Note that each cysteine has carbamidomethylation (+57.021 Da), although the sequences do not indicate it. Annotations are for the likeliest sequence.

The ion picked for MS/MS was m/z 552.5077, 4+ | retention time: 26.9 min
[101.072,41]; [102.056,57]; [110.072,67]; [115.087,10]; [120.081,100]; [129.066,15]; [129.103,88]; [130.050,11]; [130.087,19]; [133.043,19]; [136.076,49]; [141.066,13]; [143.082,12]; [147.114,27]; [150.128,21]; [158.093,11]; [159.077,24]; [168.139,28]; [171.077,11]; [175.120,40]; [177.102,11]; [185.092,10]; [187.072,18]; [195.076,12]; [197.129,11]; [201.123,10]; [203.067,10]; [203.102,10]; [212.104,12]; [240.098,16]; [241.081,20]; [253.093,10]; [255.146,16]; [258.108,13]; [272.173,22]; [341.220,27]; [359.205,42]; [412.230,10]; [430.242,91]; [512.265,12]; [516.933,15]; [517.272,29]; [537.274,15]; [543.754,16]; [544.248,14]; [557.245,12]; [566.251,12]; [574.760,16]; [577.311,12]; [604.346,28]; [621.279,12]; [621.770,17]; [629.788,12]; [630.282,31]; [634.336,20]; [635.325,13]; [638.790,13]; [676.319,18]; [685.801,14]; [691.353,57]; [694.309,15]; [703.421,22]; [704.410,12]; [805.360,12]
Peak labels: {"immonium Q": 101.072, "a(1)": 102.056, "immonium F": 120.081, "y(1)-NH3": 158.093, "y(1)": 175.120, "y(2)-NH3": 255.146, "y(2)": 272.173, "y(3)": 359.205, "y(4)-H2O": 412.230, "y(4)": 430.242, "b(9)-H2O++": 557.245, "b(9)++": 566.251, "y(5)": 577.311, "b(10)-H2O++": 621.279, "b(10)-NH3++": 621.770, "b(10)++": 630.282, "y(6)": 634.336, "b(11)-NH3++": 685.801, "y(7)": 691.353, "b(11)++": 694.309}
Top hit: ENSKREEEEQQEGGFASPR - 0.99
Mods: none; Molecular formula: C89H139N29O37; Theoretical neutral mass: 2205.9887 Da; Error: +5.9 ppm; Source protein: E3 ubiquitin-protein ligase UHRF1 (UHRF1, Q96T88); Residues: 623-641; Organism: Homo sapiens; Neutral mass: 2206.002 Da; Residues the ladder does not order: E1-E9

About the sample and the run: The specimen is from Homo sapiens. The study asks how oncogenic NRAS Q61 mutants are stabilised in melanoma and identifies CK1δ and the deubiquitinase USP46 as regulators. Tandem affinity purification coupled to mass spectrometry was used to find interactors of FLAG-S-tagged NRAS Q61R and USP46, compared with an empty vector control, in melanoma cells. Conditions of this sample: strain: SK-MEL-103; material: cells; treatment: bait: FLAG-S-NRAS Q61R; extract: tandem affinity purification (anti-FLAG then S-protein). enzyme=trypsin. MS2 spectra: HCD, acquired on Q Exactive.